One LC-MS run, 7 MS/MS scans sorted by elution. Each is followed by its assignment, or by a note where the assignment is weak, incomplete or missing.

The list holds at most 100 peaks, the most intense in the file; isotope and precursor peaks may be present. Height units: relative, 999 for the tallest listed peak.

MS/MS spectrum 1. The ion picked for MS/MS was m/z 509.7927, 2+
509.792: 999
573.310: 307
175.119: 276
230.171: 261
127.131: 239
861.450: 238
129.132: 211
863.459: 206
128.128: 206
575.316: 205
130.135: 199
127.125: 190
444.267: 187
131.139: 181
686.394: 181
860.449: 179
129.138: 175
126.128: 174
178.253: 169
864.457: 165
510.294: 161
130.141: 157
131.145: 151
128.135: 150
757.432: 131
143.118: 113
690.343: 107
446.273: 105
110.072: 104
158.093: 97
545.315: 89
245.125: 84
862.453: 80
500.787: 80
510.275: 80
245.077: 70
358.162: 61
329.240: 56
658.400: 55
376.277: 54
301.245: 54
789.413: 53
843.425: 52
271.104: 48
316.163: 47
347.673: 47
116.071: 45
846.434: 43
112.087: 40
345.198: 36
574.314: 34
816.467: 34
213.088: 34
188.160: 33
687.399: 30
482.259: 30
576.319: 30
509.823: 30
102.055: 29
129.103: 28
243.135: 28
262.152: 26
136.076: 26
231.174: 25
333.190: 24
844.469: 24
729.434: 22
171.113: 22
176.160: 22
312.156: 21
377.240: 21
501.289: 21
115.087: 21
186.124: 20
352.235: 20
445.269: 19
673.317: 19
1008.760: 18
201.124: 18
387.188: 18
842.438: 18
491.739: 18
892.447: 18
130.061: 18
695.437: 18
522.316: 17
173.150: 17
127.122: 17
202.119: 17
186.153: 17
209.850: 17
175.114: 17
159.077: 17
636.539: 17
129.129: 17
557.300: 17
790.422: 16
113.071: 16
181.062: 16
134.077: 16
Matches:
1. (tmt)-VDELASR (prob. 0.90)
Assigned peaks:
509.792 → p++
573.310 → b3
175.119 → y1
230.171 → whole tag
127.131 → tag reporter
129.132 → tag reporter
128.128 → tag reporter
575.316 → y5
130.135 → tag reporter
127.125 → tag reporter
444.267 → b2
131.139 → tag reporter
686.394 → b4
129.138 → tag reporter
126.128 → tag reporter
510.294 → p++ 13C
130.141 → tag reporter
131.145 → tag reporter
128.135 → tag reporter
757.432 → b5
690.343 → y6
446.273 → y4
158.093 → y1-NH3
545.315 → a3
245.125 → y2-NH3
500.787 → p-H2O++
245.077 → int(DE)
358.162 → int(DEL)
329.240 → b1
658.400 → a4
301.245 → a1
316.163 → y3-NH3
112.087 → imm(R-NH3)
574.314 → b3 13C
816.467 → a6
687.399 → b4 13C
576.319 → y5 13C
102.055 → imm(E)
243.135 → int(EL)
262.152 → y2
231.174 → whole tag 13C
333.190 → y3
844.469 → b6
729.434 → a5
501.289 → p-H2O++ 13C
445.269 → b2 13C
673.317 → y6-NH3
127.122 → tag reporter
159.077 → int(AS)
129.129 → tag reporter
557.300 → y5-H2O

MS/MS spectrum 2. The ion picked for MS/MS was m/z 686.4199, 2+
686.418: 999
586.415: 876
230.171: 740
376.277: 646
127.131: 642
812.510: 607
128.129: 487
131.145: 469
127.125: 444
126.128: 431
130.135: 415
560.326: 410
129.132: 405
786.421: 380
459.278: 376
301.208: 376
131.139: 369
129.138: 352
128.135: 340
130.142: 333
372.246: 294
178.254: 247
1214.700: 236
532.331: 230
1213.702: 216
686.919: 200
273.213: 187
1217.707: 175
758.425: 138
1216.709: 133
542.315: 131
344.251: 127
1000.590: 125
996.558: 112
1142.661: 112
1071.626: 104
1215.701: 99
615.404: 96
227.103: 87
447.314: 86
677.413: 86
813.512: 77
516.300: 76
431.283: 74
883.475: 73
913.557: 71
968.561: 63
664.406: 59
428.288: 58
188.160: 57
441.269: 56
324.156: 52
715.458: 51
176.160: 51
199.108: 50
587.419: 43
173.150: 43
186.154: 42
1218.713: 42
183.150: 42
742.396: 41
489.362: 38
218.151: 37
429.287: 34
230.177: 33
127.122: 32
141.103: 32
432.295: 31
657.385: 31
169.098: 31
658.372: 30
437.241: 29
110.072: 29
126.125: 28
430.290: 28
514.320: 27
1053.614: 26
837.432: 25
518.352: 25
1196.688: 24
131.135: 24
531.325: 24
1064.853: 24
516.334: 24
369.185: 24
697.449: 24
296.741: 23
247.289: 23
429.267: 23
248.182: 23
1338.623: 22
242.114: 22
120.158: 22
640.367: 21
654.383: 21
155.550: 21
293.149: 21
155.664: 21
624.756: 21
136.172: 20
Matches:
1. (tmt)-AEEVGAPLK(tmt) (prob. 0.25)
2. (tmt)-AEEVGPALK(tmt) (prob. 0.05)
Assigned peaks (best match):
686.418 → p++
586.415 → y3
230.171 → whole tag
376.277 → y1
127.131 → tag reporter
128.129 → tag reporter
131.145 → tag reporter
127.125 → tag reporter
126.128 → tag reporter
130.135 → tag reporter
129.132 → tag reporter
786.421 → b6
301.208 → b1
131.139 → tag reporter
129.138 → tag reporter
128.135 → tag reporter
130.142 → tag reporter
686.919 → p++ 13C
273.213 → a1
758.425 → a6
996.558 → b8
1071.626 → y8
677.413 → p-H2O++
883.475 → b7
968.561 → a8
587.419 → y3 13C
489.362 → y2
127.122 → tag reporter
126.125 → tag reporter
1053.614 → y8-H2O
131.135 → tag reporter
697.449 → y5-NH3

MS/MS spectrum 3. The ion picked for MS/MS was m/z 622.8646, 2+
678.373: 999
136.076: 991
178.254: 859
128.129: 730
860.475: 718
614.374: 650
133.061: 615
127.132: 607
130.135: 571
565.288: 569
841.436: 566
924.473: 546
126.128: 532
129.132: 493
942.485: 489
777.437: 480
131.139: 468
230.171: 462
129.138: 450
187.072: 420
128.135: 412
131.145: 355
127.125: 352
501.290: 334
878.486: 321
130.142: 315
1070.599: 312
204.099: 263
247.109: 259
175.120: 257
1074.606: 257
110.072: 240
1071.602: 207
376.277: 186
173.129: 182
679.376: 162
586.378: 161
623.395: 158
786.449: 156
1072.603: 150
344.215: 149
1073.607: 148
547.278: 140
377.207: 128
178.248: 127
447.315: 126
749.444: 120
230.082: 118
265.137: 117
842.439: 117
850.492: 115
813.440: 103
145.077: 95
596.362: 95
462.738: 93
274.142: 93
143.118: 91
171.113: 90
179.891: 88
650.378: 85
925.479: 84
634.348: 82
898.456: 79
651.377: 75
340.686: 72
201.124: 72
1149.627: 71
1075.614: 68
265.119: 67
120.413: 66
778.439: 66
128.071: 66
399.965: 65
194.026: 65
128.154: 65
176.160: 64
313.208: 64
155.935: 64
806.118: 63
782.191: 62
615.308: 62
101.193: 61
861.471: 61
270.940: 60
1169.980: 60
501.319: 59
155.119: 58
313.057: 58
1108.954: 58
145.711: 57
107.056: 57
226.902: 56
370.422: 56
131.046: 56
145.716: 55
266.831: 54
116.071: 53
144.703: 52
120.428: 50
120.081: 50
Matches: unassigned

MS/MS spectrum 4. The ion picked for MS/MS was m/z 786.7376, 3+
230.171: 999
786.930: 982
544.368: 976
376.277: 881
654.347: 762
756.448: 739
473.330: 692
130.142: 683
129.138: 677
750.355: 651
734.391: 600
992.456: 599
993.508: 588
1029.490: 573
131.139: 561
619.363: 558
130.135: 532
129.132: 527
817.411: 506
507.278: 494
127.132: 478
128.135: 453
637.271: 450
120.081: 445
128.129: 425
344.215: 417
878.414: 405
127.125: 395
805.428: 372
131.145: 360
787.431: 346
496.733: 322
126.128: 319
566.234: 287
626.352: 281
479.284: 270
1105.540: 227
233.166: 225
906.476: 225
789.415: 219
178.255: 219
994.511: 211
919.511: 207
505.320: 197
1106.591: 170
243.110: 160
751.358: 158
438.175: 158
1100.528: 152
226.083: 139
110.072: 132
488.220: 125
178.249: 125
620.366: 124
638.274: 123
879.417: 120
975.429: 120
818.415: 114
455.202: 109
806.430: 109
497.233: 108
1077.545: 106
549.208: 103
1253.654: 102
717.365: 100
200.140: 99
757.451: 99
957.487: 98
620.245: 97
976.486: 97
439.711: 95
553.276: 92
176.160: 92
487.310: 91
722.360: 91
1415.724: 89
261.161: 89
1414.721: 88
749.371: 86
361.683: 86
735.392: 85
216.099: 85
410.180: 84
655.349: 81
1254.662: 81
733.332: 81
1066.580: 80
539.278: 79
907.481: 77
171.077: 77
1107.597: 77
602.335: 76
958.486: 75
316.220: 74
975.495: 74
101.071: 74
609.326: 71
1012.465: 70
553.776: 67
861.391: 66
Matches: unidentified
Part of the spectrum fits: (tmt)-NYFYPDAPK(tmt) (2+), giving y1 376.277, y2 473.330, b2 507.278, y3 544.368, b3 654.347, y5 756.448, b4 817.411, y6 919.511, b6 1029.490, y7 1066.580, b7 1100.528

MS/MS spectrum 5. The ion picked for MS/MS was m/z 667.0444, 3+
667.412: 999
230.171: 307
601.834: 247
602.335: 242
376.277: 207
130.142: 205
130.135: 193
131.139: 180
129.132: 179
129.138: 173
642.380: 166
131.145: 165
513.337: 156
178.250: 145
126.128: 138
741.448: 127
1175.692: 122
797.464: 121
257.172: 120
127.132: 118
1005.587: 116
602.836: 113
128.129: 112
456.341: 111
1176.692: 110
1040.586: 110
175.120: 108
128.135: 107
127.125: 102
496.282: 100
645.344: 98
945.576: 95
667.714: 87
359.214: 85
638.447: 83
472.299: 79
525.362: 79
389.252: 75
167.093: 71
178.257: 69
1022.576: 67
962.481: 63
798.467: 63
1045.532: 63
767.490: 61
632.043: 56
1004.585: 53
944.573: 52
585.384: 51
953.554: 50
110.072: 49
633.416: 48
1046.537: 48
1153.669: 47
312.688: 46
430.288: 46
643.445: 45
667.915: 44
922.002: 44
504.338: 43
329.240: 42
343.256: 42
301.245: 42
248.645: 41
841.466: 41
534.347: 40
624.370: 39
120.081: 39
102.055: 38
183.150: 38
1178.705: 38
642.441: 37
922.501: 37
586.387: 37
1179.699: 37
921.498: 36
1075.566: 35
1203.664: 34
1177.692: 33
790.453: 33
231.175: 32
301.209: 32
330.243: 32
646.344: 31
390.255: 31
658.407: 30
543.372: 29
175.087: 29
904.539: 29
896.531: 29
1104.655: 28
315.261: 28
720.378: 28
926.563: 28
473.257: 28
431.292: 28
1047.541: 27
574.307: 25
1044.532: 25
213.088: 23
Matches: no reliable match

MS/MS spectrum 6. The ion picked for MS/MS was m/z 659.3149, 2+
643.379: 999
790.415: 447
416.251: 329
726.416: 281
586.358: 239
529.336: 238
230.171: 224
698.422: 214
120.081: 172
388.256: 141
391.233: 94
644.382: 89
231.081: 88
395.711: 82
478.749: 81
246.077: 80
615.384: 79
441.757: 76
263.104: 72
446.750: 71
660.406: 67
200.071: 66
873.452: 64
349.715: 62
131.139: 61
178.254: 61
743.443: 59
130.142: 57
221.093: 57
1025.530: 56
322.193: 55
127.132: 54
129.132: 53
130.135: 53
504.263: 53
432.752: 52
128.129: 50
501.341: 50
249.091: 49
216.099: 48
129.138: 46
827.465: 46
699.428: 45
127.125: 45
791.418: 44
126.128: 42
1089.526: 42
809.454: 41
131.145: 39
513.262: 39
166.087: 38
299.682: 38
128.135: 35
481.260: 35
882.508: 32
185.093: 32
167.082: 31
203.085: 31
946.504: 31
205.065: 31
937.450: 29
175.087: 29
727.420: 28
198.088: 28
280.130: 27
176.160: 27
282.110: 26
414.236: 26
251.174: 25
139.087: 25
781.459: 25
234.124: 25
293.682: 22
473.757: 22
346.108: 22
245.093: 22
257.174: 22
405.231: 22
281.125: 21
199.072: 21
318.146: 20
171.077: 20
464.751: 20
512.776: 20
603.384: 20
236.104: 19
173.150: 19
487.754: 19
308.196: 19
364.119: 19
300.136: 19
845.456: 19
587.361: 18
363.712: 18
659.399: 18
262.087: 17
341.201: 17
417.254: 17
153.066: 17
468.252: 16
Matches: unidentified

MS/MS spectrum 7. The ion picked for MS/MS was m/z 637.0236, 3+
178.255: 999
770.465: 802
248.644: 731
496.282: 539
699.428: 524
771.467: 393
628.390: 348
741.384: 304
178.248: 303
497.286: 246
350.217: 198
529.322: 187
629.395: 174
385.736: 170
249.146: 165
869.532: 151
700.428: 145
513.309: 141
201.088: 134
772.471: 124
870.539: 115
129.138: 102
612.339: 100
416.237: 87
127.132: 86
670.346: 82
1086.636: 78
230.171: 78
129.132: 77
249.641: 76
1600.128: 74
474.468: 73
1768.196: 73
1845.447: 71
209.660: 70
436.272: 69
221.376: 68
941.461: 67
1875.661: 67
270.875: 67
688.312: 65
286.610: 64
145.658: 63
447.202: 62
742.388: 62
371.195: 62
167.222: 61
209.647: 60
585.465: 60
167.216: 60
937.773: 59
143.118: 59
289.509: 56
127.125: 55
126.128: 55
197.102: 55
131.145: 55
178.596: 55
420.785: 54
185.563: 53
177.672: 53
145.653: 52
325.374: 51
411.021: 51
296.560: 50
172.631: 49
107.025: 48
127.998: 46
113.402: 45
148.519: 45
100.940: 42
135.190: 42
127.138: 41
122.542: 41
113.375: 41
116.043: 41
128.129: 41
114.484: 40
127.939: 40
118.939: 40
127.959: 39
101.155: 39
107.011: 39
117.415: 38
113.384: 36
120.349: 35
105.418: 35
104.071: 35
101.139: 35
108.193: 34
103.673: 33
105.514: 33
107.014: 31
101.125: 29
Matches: no confident match

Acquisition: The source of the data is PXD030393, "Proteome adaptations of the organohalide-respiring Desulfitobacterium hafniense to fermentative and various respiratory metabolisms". The sample material stems from Desulfitobacterium hafniense DCB-2. The sample: strain: DCB-2; material: cells; extract: OFF-Gel peptide fraction; fraction: 03. The protease used was trypsin. Fragmentation: HCD; instrument: Orbitrap Fusion Lumos.